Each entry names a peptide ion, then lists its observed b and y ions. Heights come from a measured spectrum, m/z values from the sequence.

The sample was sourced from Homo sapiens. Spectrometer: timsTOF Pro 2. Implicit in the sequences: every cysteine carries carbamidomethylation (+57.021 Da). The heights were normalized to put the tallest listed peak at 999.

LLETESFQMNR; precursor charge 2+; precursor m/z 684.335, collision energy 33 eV
227.175 Th, 287 <b2>
356.218 Th, 136 <b3>
420.202 Th, 494 <y3>
457.266 Th, 219 <b4>
548.261 Th, 219 <y4>
586.308 Th, 196 <b5>
673.340 Th, 324 <b6>
695.329 Th, 324 <y5>
782.361 Th, 396 <y6>
820.409 Th, 207 <b7>
911.404 Th, 392 <y7>
948.467 Th, 162 <b8>
1012.452 Th, 999 <y8>
1079.508 Th, 200 <b9>
1141.494 Th, 238 <y9>
1254.578 Th, 256 <y10>

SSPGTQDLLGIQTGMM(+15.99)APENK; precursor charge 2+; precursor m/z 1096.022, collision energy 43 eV
487.251 Th, 833 <y4>
558.288 Th, 849 <y5>
705.324 Th, 949 <y6>
786.363 Th, 949 <b8>
836.364 Th, 816 <y7>
893.386 Th, 666 <y8>
899.447 Th, 999 <b9>
994.433 Th, 366 <y9>
1069.552 Th, 183 <b11>
1122.492 Th, 200 <y10>
1292.597 Th, 383 <y12>
1518.766 Th, 816 <y14>

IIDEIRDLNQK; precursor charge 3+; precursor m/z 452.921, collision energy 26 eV
342.202 Th, 254 <b3>
389.214 Th, 319 <y3>
443.759 Th, 274 <y7 2+>
502.298 Th, 143 <y4>
508.280 Th, 237 <y8 2+>
541.796 Th, 381 <b9 2+>
565.794 Th, 712 <y9 2+>
617.325 Th, 291 <y5>
622.336 Th, 999 <y10 2+>
773.426 Th, 229 <y6>
855.457 Th, 197 <b7>
886.510 Th, 98 <y7>
1015.553 Th, 143 <y8>
1082.584 Th, 225 <b9>
1130.580 Th, 266 <y9>

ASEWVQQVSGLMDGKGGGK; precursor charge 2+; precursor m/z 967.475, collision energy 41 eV
701.325 Th, 999 <b6>
749.361 Th, 434 <y8>
928.452 Th, 207 <b8>
1006.499 Th, 509 <y11>
1361.684 Th, 811 <y14>
1460.753 Th, 980 <y15>

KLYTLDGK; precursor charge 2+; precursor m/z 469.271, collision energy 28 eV
204.134 Th, 87 <y2>
242.186 Th, 56 <b2>
319.161 Th, 153 <y3>
405.250 Th, 110 <b3>
432.245 Th, 141 <y4>
506.297 Th, 79 <b4>
533.293 Th, 300 <y5>
619.381 Th, 143 <b5>
696.356 Th, 814 <y6>
734.408 Th, 266 <b6>
791.430 Th, 128 <b7>
809.440 Th, 999 <y7>